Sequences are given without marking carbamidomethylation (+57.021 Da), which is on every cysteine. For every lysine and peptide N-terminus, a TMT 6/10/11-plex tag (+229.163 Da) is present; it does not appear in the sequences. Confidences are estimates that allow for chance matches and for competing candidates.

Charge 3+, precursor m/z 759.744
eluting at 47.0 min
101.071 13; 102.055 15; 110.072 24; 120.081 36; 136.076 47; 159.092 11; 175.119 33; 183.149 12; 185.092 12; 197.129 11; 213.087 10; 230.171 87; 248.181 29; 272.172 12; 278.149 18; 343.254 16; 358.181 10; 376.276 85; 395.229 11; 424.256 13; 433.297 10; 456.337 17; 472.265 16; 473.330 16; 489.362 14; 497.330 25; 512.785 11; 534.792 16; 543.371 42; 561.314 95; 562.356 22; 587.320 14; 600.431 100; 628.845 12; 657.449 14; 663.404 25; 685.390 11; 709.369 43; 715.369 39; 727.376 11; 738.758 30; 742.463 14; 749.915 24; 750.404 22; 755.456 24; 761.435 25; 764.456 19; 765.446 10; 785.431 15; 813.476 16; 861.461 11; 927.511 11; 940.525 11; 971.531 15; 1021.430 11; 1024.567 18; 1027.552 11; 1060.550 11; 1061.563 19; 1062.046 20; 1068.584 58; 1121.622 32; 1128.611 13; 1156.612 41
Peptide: LLSPDGQSEPPYTTWK
Estimated confidence: confident, 99%
PTMs: only the fixed ones | Chemical formula: C99[13C]8H163N21[15N]2O31 | Theoretical neutral mass: 2276.2094 Da | Matched intensity: 43% | Bond coverage: 13 of 15 | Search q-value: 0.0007 | Measured neutral mass: 2276.210 Da | Residues the ladder does not order: P4-D5, G6-Q7
Ions assigned: 101.071 [immonium Q] | 102.055 [immonium E] | 136.076 [immonium Y] | 159.092 [immonium W] | 230.171 [intact tag] | 343.254 [b(1)] | 376.276 [y(1)] | 456.337 [b(2)] | 512.785 [y(6)++] | 543.371 [b(3)] | 561.314 [y(7)++] | 562.356 [y(2)] | 663.404 [y(3)] | 755.456 [b(5)] | 764.456 [y(4)] | 927.511 [y(5)] | 940.525 [b(7)] | 1024.567 [y(6)] | 1027.552 [b(8)] | 1121.622 [y(7)] | 1128.611 [a(9)] | 1156.612 [b(9)]

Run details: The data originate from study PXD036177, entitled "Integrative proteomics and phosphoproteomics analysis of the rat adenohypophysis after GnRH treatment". Organism(s): Rattus norvegicus. Recorded for this sample: material: adenohypophysis; multiplexed conditions: negative control and GnRH (gonadorelin) treated. Proteolytic enzyme: trypsin. Peptides were fragmented with HCD and the spectra were recorded on Q Exactive HF.